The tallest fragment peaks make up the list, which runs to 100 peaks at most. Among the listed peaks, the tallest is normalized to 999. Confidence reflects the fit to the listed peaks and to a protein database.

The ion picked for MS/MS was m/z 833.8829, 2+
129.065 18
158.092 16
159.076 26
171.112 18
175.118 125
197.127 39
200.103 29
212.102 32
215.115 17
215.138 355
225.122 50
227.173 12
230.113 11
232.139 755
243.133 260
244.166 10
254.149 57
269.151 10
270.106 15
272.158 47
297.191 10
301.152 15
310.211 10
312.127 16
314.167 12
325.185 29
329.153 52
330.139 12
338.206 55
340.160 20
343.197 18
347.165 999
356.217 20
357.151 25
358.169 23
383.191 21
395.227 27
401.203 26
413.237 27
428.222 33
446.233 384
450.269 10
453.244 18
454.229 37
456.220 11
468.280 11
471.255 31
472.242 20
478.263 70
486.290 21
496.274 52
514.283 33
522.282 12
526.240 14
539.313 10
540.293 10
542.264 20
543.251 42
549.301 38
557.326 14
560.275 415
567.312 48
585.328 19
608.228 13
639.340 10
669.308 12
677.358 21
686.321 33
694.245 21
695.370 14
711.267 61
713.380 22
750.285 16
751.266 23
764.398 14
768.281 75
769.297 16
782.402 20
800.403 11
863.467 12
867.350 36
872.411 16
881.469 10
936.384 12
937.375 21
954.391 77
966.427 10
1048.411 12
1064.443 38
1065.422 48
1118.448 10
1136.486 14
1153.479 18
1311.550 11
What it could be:
1) EILGTAQSVGC[+47.9847]NVDGR (confidence 0.90)
Modifications: trioxidation on C11 | Molecular formula: C65H111N21O28S | Monoisotopic mass: 1665.7628 Da | Matched intensity: 85% | Protein match: Large ribosomal subunit protein uL11 (RPL12, P30050) | Protein positions: 131-146 | Protein's organism: Homo sapiens | Residues whose order the peaks leave open: E1-I2, A6-Q7
Ion assignments:
  175.12 y1
  232.14 y2
  347.17 y3
  446.23 y4
  560.28 y5
  711.27 y6
  768.28 y7
  867.35 y8
  954.39 y9
  1153.48 y11
  1311.55 y13
  243.13 b2
  356.22 b3
  413.24 b4
  514.28 b5
  713.38 b7
  800.40 b8
  158.09 y1-17
  215.12 y2-17
  329.15 y3-18
  330.14 y3-17
  428.22 y4-18
  542.26 y5-18
  543.25 y5-17
  694.25 y6-17
  750.29 y7-18
  751.27 y7-17
  936.38 y9-18
  1064.44 y10-18
  1065.42 y10-17
  225.12 b2-18
  338.21 b3-18
  395.23 b4-18
  496.27 b5-18
  567.31 b6-18
  695.37 b7-18
  782.40 b8-18
  881.47 b9-18
  215.14 a2
  486.29 a5
  159.08 internal GT
  171.11 internal LG
  200.10 internal AQ
  212.10 internal GTA-18
  227.17 internal IL
  230.11 internal GTA
  254.15 internal LGT-18
  272.16 internal LGT
  343.20 internal LGTA
  358.17 internal GTAQ

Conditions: The sample was sourced from Homo sapiens. The sample: strain: A549; material: cell lysate immunoprecipitate; extract: anti-FLAG immunoprecipitation. Protease for the digest: trypsin. The mass spectrometer used was Orbitrap Exploris 480, with HCD as the fragmentation method.